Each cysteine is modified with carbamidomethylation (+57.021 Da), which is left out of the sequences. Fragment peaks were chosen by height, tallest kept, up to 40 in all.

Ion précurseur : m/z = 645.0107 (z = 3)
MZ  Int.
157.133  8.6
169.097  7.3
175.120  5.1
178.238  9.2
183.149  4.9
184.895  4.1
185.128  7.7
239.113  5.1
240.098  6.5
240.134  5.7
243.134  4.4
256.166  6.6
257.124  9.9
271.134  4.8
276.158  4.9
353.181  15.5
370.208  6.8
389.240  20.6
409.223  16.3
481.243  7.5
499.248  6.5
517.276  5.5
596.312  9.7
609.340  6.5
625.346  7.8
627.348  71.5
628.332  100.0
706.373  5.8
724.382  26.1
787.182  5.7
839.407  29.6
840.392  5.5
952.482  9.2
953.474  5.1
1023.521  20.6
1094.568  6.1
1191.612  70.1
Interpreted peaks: y1 +R = 175.120 | y3 +FS = 409.223 | y5 +W[+15.9949]I = 724.382 | y6 +D = 839.407 | y7 +L = 952.482 | y8 +A = 1023.521 | y9 +A = 1094.568 | y10 +P = 1191.612 | y10++ = 596.312 | b2 +AL = 185.128 | b3 +A = 256.166 | y5-H2O = 706.373 | a2 = 157.133 | int(PA) = 169.097 | int(PAA) = 240.134
Best candidate: ALAATAGSVPAALDW[+15.9949]IFSR
Estimated probability: 0.75

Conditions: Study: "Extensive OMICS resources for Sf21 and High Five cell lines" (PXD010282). Species listed for the study: Spodoptera frugiperda and Trichoplusia ni. Sample details: strain: High Five; material: cells; extract: tryptic peptides, high pH reversed-phase prefractionated; method: MaxQuant Andromeda peak list, HCD FTMS. Protease: trypsin. The software merged each recognised isotope cluster into one peak at charge 1.